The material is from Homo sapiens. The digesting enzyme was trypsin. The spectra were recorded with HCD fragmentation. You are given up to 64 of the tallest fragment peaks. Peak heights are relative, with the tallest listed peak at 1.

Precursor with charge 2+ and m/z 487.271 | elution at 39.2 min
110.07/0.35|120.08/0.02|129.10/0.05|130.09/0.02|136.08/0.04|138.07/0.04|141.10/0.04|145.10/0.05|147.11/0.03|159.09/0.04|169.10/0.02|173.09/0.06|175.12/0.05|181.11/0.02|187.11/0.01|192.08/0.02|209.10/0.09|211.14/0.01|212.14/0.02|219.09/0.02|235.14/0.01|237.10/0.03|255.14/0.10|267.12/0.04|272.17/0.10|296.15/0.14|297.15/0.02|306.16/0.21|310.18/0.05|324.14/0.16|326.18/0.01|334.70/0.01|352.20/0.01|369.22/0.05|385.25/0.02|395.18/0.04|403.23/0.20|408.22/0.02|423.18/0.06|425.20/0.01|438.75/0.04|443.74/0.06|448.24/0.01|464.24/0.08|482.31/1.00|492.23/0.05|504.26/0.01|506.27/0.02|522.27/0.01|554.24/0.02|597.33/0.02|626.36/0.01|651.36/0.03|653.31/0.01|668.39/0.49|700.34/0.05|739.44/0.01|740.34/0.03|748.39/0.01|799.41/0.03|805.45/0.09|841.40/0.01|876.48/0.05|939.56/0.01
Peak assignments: imm H = 110.07, a2 = 141.10, imm W = 159.09, b2 = 169.10, y1 = 175.12, int. AH-CO = 181.11, int. AH = 209.10, int. PL = 211.14, y2-NH3 = 255.14, y2 = 272.17, int. HW-CO = 296.15, b3 = 306.16, int. HW = 324.14, y5-NH3(2+) = 326.18, y5(2+) = 334.70, y3 = 385.25, int. AHW = 395.18, y6(2+) = 403.23, y7(2+) = 438.75, a4 = 464.24, y4 = 482.31, b4 = 492.23, y5-NH3 = 651.36, y5 = 668.39, y6 = 805.45, y7 = 876.48
Putative peptide: PAHWPLPR
Confidence: near certain
Close rivals: n/a
Calculated monoisotopic mass: 972.5294 Da | Matched intensity: 77% | Backbone bonds with an ion: 7 of 7 | Order not shown by the fragments: none